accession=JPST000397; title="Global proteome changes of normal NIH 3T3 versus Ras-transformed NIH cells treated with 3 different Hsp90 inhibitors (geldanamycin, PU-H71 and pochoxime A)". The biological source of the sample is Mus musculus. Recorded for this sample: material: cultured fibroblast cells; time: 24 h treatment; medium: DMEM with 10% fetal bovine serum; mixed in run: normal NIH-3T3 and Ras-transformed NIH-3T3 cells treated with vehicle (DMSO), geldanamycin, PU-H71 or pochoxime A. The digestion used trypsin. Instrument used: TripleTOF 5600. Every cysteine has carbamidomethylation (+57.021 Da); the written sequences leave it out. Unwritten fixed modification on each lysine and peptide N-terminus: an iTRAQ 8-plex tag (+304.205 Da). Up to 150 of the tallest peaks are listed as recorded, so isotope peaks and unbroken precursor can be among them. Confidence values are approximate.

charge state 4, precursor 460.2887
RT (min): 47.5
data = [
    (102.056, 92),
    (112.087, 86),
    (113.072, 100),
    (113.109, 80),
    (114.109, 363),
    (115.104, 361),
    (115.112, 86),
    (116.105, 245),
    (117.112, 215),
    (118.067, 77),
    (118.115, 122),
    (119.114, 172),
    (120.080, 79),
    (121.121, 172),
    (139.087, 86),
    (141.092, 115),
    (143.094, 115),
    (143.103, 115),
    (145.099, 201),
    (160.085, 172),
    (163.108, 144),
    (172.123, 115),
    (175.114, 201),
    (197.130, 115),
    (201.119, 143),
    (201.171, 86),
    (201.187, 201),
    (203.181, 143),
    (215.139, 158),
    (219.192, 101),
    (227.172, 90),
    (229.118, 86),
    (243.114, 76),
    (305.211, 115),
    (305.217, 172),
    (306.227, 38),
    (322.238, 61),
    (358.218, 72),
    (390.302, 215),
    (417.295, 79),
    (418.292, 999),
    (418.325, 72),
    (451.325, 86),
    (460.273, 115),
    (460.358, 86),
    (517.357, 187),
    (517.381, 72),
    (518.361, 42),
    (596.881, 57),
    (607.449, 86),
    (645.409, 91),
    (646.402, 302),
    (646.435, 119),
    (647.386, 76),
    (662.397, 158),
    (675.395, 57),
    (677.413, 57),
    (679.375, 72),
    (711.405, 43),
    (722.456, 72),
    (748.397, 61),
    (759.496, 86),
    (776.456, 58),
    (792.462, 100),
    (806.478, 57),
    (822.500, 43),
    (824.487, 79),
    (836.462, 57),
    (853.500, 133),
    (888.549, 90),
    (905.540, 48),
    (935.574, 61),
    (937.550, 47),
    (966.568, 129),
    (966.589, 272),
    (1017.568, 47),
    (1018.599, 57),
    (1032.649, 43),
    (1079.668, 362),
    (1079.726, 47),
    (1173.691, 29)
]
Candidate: IVEILLMKDR (firm)
Modifications: only the fixed ones; Theoretical neutral mass: 1837.1320 Da; Precursor error: -3.5 ppm; Bond coverage: 7 of 9; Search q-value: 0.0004; Neutral mass: 1837.126 Da; Order not shown by the fragments: K8-R10
Peak annotations:
  102.06 E immonium
  112.09 R-NH3 immonium
  113.11 reporter
  114.11 reporter
  115.10 reporter
  115.11 reporter
  116.11 reporter
  117.11 reporter
  118.12 reporter
  119.11 reporter
  121.12 reporter
  305.22 cleaved tag
  358.22 internal LLM
  390.30 a1
  418.29 b1
  517.36 b2
  518.36 b2 13C
  596.88 y7 2+
  646.40 b3
  679.38 internal MKD
  722.46 y3
  759.50 b4
  792.46 internal LMKD
  836.46 y4-NH3
  853.50 y4
  966.57 y5
  1079.67 y6